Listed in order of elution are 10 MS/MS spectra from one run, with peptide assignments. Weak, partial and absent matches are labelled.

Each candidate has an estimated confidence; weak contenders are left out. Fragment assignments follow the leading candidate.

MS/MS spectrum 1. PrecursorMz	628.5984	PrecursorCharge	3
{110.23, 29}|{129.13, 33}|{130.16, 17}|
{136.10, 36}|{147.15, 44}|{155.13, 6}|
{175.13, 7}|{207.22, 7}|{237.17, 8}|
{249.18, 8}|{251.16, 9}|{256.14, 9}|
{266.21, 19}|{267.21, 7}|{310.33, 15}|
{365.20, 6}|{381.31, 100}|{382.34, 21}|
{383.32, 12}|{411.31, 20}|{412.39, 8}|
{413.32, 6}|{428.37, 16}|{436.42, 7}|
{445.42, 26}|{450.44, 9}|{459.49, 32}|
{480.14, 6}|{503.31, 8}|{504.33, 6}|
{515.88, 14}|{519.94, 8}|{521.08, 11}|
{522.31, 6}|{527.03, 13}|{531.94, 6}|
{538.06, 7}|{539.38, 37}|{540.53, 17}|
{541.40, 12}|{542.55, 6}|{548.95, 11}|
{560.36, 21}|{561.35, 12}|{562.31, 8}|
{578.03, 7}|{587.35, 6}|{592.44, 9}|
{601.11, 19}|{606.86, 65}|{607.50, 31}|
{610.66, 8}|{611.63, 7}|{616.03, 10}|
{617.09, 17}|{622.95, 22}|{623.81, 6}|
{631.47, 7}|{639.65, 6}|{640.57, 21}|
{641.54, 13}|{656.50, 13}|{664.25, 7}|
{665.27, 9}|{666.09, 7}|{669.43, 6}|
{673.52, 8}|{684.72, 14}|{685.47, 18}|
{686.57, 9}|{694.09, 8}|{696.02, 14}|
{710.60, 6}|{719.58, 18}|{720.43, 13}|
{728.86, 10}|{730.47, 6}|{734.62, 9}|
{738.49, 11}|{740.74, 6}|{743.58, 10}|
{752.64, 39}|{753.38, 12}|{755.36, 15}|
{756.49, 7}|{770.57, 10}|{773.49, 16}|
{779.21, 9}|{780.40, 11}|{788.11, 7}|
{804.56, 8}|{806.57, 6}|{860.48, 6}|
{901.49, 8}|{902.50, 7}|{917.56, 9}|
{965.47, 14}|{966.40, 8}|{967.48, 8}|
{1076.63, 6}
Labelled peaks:
147.15,y1
310.33,y2
381.31,y3
804.56,y7
673.52,y12 2+
175.13,b2
411.31,b4
539.38,b5
780.40,b8
917.56,b9
459.49,b9 2+
592.44,b11 2+
656.50,b12 2+
752.64,b14 2+
788.11,b15 2+
129.13,y1-H2O
256.14,b3-H2O
450.44,b9-H2O 2+
743.58,b14-H2O 2+
622.95,parent-H2O 3+
110.23,imm H
136.10,imm Y
382.34,y3 iso1
540.53,b5 iso1
ID: SSVHQPGSHYCQGC[+31.9898]AYK
Confidence in the match: very low
Lower-ranked matches: SSVHQPGSHYC[+31.9898]QGCAYK, very low
Positional isomers that this scan does not fully resolve.

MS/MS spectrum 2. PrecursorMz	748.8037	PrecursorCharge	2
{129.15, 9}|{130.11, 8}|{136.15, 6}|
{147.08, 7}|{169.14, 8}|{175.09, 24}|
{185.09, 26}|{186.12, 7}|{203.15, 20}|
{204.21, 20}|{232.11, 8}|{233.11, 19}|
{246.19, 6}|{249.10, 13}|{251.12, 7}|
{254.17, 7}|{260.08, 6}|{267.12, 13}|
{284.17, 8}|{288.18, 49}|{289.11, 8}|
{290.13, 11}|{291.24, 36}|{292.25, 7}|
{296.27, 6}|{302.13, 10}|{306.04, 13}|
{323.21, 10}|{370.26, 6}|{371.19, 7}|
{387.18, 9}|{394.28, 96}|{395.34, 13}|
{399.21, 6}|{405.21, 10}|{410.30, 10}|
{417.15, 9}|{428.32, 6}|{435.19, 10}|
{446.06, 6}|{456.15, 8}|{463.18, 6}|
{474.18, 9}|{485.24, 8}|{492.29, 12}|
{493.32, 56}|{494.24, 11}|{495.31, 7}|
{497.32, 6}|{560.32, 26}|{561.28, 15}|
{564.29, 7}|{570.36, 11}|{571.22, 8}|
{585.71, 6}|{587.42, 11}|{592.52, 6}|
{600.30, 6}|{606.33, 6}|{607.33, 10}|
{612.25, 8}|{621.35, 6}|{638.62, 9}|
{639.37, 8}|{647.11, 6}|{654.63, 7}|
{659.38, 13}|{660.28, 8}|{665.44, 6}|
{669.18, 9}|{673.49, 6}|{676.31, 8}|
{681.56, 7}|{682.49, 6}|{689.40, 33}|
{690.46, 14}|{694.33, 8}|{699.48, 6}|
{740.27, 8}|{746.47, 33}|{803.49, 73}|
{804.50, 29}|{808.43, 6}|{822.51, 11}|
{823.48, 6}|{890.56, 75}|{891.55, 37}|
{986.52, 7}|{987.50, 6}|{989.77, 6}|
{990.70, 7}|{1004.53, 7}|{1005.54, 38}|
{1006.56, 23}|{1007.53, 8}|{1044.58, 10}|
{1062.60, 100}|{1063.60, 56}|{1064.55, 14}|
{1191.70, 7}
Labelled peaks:
147.08,y1
204.21,y2
291.24,y3
394.28,y4
493.32,y5
592.52,y6
689.40,y7
746.47,y8
803.49,y9
890.56,y10
1005.54,y11
1062.60,y12
1191.70,y13
203.15,b2
306.04,b3
435.19,b4
492.29,b5
607.33,b6
694.33,b7
808.43,b9
1004.53,b11
129.15,y1-H2O
1044.58,y12-H2O
185.09,b2-H2O
288.18,b3-H2O
417.15,b4-H2O
474.18,b5-H2O
676.31,b7-H2O
986.52,b11-H2O
175.09,a2
395.34,y4 iso1
494.24,y5 iso1
690.46,y7 iso1
804.50,y9 iso1
891.55,y10 iso1
1006.56,y11 iso1
1063.60,y12 iso1
ID: DSCQ[+0.9840]GDSGGPVVCSGK
Confidence in the match: high
Lower-ranked matches: none close

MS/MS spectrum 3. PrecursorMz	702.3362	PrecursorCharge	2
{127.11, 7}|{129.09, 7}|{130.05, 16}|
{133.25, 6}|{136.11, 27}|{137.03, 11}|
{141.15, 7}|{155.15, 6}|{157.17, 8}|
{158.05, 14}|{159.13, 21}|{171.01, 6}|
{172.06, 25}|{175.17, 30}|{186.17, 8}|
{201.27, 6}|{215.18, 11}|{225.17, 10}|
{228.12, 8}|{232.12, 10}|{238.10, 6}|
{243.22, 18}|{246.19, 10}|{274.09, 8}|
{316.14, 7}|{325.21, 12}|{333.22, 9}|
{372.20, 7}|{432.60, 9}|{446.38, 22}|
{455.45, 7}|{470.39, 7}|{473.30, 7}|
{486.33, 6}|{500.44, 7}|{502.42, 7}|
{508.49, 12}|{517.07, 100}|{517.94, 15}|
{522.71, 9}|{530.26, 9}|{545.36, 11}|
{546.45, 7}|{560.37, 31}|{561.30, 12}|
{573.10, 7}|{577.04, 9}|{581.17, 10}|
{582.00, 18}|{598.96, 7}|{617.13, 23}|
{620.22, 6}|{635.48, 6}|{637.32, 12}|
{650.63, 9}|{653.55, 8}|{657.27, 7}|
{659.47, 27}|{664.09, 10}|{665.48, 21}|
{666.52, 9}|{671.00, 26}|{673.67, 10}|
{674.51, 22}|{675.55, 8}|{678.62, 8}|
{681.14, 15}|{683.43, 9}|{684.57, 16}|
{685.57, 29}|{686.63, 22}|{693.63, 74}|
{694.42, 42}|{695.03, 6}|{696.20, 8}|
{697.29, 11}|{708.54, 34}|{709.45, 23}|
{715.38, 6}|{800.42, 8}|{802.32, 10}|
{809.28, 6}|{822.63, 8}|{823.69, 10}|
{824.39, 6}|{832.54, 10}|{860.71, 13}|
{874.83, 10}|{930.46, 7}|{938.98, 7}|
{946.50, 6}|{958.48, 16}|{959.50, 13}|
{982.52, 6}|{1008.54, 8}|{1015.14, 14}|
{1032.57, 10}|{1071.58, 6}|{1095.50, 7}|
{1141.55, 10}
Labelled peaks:
175.17,y1
674.51,y6
1071.58,y11
333.22,b3
517.07,b5
659.47,b7
157.17,y1-H2O
372.20,y3-NH3
316.14,b3-NH3
500.44,b5-NH3
560.37,a6
930.46,a10
446.38,y4 or b4
958.48,b10 or y10
693.63,parent-H2O 2+
517.94,b5 iso1
675.55,y6 iso1
ID: DNCLAAAALN[+0.9840]GVDR
Confidence in the match: low
Lower-ranked matches: none close

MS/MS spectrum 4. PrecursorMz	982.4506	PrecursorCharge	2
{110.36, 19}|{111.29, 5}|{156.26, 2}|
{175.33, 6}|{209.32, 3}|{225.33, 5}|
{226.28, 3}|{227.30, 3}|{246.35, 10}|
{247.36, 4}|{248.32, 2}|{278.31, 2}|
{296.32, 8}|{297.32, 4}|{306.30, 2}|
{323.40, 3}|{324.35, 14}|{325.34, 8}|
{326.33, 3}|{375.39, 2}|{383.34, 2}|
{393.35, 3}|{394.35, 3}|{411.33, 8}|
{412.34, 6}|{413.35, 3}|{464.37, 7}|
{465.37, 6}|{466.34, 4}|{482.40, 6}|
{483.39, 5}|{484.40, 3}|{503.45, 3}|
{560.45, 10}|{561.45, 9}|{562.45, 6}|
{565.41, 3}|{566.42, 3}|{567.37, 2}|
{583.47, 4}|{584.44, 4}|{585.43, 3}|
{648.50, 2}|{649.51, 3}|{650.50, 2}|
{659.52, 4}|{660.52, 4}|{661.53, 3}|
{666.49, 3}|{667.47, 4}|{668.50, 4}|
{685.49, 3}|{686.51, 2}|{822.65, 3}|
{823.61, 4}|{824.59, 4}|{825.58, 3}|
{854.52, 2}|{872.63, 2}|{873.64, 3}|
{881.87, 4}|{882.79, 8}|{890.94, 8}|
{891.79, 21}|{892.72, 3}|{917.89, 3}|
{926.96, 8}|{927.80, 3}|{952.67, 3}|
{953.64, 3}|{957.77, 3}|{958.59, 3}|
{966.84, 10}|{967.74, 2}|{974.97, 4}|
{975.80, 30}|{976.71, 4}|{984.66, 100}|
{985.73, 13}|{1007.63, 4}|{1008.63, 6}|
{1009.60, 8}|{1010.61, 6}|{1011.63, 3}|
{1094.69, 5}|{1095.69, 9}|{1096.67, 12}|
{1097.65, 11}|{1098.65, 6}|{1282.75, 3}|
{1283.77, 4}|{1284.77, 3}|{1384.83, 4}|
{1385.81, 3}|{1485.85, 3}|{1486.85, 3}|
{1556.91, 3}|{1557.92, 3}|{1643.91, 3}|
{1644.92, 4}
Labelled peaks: none made
ID: not identified

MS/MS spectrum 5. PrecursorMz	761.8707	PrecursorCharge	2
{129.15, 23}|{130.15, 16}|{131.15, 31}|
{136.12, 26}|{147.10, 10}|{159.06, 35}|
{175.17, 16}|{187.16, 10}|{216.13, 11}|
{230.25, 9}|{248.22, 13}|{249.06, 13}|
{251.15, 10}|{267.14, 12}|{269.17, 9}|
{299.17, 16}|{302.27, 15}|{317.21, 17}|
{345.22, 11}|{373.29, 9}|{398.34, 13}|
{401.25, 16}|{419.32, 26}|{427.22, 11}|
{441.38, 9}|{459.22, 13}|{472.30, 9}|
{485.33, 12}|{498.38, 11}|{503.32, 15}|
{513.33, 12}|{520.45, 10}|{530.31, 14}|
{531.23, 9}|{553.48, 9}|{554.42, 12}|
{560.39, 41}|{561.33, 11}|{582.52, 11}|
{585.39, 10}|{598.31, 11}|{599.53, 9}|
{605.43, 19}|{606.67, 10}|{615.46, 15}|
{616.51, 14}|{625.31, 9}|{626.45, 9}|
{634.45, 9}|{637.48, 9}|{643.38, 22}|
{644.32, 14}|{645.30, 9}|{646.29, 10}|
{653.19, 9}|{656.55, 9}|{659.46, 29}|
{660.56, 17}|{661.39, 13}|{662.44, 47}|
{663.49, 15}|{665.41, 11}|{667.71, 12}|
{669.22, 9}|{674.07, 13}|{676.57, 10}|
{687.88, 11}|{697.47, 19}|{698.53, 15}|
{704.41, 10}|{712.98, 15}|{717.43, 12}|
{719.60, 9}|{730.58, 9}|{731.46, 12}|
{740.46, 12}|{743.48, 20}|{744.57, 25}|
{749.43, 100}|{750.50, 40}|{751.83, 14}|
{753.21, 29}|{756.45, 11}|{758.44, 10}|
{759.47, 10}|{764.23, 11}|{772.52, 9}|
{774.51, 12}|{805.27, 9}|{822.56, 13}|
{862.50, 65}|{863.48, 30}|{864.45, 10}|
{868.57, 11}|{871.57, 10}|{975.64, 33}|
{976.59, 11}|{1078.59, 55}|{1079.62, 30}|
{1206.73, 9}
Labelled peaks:
147.10,y1
248.22,y2
419.32,y4
605.43,y5
662.44,y6
749.43,y7
862.50,y8
975.64,y9
1078.59,y10
1206.73,y11
216.13,b3
317.21,b4
774.51,b8
129.15,y1-H2O
230.25,y2-H2O
345.22,y3-NH3
401.25,y4-H2O
299.17,b4-H2O
427.22,b5-H2O
530.31,b6-H2O
643.38,b7-H2O
756.45,b8-H2O
131.15,a2
753.21,parent-H2O 2+
663.49,y6 iso1
750.50,y7 iso1
863.48,y8 iso1
976.59,y9 iso1
1079.62,y10 iso1
ID: SAGTQCLISGWGNTK
Confidence in the match: high
Lower-ranked matches: none close

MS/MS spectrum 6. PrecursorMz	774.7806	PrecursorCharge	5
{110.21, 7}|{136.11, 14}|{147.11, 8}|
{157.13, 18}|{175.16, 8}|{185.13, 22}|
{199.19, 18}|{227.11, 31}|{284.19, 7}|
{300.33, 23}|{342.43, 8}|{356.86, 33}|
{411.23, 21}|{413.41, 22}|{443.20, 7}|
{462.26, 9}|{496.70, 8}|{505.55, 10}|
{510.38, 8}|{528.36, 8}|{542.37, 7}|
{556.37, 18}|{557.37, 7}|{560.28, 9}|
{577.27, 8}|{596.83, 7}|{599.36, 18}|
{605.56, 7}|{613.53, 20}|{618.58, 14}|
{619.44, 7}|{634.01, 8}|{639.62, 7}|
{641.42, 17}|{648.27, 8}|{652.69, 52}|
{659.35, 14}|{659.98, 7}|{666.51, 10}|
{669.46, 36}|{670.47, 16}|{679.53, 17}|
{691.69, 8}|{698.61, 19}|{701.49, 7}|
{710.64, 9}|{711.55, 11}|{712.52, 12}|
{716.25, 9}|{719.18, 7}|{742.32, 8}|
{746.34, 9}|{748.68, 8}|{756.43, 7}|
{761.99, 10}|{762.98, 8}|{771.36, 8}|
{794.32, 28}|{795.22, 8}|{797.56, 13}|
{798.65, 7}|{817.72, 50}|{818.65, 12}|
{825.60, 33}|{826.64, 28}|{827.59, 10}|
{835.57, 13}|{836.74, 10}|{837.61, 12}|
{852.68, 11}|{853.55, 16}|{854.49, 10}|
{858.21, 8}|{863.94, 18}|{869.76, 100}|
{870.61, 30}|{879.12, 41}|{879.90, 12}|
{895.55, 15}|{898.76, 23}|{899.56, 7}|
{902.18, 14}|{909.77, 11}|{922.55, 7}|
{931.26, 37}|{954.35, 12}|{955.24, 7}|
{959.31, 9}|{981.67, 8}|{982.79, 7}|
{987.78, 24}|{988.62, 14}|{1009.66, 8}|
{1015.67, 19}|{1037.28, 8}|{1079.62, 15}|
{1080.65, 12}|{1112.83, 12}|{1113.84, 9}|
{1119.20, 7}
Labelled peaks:
175.16,y1
666.51,y5
852.68,y7
1015.67,y8
605.56,y10 2+
634.01,y11 2+
719.18,y13 2+
987.78,y18 2+
1037.28,y19 2+
746.34,y20 3+
794.32,y22 3+
869.76,y24 3+
931.26,y26 3+
443.20,b4
556.37,b5
669.46,b6
853.55,b8
1079.62,b10
817.72,b16 2+
157.13,y1-H2O
528.36,a5
922.55,a9
835.57,b8-H2O or y7-NH3
771.36,parent-H2O 5+
110.21,imm H
136.11,imm Y
557.37,b5 iso1
670.47,b6 iso1
854.49,b8 iso1
1080.65,b10 iso1
ID: SFAHLLPSPEPSPEGSYVGQHSQGLGGHYADSYLKR as its M+1 isotope
Confidence in the match: moderate
Lower-ranked matches: RSFAHLLPSPEPSPEGSYVGQHSQGLGGHYADSYLK as its M+1 isotope, very low
The evidence is split between these peptides.

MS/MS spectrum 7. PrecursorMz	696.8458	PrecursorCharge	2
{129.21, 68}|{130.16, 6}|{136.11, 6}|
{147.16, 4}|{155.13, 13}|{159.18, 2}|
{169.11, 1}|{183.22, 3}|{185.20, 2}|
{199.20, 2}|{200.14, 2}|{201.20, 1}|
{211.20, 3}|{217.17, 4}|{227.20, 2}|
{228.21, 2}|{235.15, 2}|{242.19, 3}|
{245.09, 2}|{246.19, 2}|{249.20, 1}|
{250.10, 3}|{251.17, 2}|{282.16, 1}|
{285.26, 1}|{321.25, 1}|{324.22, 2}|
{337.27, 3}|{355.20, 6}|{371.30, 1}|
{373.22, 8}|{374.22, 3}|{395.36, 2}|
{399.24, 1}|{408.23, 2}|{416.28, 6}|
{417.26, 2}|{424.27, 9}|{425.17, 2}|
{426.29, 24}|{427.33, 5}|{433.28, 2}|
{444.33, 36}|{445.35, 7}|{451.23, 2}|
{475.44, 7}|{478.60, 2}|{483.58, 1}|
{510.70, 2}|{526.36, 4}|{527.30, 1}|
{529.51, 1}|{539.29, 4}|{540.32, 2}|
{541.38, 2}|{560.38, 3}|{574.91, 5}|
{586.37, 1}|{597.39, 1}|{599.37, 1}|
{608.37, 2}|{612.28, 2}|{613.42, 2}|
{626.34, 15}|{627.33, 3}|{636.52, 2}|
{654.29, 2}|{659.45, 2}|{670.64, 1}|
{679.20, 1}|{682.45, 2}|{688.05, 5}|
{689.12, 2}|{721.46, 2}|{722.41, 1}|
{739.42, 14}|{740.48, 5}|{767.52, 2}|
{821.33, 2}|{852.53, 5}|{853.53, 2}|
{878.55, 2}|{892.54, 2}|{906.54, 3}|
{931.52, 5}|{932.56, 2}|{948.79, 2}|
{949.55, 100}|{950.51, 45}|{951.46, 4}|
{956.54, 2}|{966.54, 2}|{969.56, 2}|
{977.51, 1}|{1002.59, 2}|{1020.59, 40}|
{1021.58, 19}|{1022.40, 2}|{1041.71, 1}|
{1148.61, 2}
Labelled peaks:
147.16,y1
250.10,y2
337.27,y3
424.27,y4
539.29,y5
626.34,y6
739.42,y7
852.53,y8
949.55,y9
475.44,y9 2+
1020.59,y10
574.91,y11 2+
245.09,b2
373.22,b3
444.33,b4
767.52,b7
129.21,y1-H2O
931.52,y9-H2O
355.20,b3-H2O
426.29,b4-H2O
217.17,a2
416.28,a4
688.05,parent-H2O 2+
425.17,y4 iso1
445.35,b4 iso1
540.32,y5 iso1
627.33,y6 iso1
740.48,y7 iso1
853.53,y8 iso1
950.51,y9 iso1
1021.58,y10 iso1
ID: [+27.9949]-CLKAPILSDSSCK
Confidence in the match: low
Lower-ranked matches: none close

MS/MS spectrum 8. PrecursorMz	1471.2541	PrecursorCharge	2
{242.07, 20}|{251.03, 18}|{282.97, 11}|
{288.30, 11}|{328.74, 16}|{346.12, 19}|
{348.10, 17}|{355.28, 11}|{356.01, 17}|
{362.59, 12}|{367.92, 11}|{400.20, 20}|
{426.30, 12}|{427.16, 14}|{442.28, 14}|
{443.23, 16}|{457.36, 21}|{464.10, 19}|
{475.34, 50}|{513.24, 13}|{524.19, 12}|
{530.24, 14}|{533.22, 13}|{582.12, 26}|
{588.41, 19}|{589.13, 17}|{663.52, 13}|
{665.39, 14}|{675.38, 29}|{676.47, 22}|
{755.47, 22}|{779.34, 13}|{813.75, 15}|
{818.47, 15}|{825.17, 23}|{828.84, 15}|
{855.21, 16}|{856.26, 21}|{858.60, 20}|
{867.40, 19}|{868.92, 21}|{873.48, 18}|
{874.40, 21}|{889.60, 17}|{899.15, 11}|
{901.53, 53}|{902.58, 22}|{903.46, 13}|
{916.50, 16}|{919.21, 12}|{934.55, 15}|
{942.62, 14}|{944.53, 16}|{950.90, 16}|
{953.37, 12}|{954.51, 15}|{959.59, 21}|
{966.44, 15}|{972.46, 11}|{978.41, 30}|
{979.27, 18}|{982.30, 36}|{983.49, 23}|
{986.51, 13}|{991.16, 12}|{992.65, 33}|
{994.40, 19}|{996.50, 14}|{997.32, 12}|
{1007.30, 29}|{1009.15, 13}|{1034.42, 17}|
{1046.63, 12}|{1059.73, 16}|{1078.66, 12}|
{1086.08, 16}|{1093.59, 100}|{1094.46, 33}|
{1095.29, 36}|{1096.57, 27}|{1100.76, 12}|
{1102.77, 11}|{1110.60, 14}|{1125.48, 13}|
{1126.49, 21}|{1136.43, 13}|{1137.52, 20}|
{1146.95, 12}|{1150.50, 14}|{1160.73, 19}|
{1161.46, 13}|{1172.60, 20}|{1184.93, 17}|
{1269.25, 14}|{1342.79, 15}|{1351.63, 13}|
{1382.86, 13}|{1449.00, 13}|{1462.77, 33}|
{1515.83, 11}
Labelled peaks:
346.12,y3
475.34,y4
588.41,y5
675.38,y6
901.53,y8
1059.73,y10
1160.73,y11
242.07,b2
355.28,b3
426.30,b4
513.24,b5
873.48,b9
986.51,b10
1351.63,b13-NH3
902.58,y8 iso1
ID: IQIASESSGIPERPCVLTGTPESIEQAK as its M+1 isotope
Confidence in the match: high
Lower-ranked matches: none close

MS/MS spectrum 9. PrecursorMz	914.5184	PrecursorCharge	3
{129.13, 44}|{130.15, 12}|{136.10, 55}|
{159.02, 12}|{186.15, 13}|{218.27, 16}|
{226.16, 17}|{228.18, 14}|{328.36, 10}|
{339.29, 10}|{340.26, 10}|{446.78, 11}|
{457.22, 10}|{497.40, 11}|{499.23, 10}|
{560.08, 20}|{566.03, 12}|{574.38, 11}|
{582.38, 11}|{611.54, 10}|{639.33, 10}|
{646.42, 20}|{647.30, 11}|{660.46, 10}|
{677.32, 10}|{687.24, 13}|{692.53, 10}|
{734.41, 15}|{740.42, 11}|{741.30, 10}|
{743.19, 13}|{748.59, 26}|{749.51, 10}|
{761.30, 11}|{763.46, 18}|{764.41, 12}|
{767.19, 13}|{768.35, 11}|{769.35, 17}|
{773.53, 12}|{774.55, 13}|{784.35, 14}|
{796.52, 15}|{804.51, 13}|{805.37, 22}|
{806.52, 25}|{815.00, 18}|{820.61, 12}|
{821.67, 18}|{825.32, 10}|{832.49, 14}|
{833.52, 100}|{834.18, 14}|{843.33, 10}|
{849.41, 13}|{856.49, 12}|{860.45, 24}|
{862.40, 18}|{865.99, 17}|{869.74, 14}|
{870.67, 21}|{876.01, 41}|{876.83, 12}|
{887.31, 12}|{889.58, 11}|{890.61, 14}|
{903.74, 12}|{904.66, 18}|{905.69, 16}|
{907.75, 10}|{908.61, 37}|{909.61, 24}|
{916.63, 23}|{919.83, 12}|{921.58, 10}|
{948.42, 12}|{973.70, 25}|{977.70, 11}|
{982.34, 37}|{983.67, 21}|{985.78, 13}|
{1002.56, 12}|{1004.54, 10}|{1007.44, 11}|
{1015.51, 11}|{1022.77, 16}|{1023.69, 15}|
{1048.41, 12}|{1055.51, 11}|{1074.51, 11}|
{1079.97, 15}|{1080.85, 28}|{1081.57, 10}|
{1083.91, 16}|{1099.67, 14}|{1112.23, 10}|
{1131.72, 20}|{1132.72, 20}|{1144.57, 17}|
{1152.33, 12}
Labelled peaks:
218.27,y2
646.42,y6
774.55,y7
903.74,y8
1002.56,y9
1131.72,y10
687.24,y12 2+
767.19,y14 2+
916.63,y17 2+
833.52,y23 3+
876.01,y24 3+
582.38,b5
796.52,b7
919.83,b17 2+
1048.41,b19 2+
129.13,y1-H2O
226.16,b2-H2O
1022.77,b9 or y19 2+
908.61,parent-H2O 3+
647.30,y6 iso1
ID: DKPLKDVIIADCGKIEVEKPFAIAK as its M+1 isotope
Confidence in the match: high
Lower-ranked matches: none close

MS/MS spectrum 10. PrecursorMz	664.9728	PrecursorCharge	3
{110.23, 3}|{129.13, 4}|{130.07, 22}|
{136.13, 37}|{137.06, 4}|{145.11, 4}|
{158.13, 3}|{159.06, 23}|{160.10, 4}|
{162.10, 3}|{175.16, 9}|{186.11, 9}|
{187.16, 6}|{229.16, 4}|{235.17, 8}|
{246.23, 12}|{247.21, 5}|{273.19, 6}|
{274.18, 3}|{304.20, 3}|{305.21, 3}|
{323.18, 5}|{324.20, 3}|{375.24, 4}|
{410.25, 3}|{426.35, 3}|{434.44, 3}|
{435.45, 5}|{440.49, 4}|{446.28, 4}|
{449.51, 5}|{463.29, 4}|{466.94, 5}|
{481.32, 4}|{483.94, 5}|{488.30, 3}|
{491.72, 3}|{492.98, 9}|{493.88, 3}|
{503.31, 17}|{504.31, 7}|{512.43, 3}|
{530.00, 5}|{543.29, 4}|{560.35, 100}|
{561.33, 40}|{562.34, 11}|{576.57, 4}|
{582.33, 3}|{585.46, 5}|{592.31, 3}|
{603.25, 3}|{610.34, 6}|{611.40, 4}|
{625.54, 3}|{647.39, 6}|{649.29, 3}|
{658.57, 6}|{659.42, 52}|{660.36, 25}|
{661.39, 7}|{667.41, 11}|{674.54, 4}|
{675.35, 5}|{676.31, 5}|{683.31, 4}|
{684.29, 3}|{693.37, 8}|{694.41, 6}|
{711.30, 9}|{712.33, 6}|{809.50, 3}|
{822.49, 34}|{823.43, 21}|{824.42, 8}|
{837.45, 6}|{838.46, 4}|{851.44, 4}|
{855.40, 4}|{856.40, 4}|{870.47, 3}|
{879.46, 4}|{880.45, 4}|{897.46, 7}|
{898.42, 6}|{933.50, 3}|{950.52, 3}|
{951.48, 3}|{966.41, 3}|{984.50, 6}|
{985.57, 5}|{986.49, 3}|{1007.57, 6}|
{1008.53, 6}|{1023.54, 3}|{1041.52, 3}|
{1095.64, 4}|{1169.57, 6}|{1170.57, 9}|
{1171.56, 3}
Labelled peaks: none made
ID: no peptide assigned

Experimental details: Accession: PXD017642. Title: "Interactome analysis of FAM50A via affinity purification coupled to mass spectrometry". Biological source: Homo sapiens. Sample conditions: strain: HEK-293T/17; material: cells, whole-cell extract; extract: streptavidin affinity purification, on-bead tryptic digest. Digested with trypsin. The spectra come from Orbitrap Fusion, and fragmentation was by HCD. The fragment scans are low resolution (about ±0.5 m/z).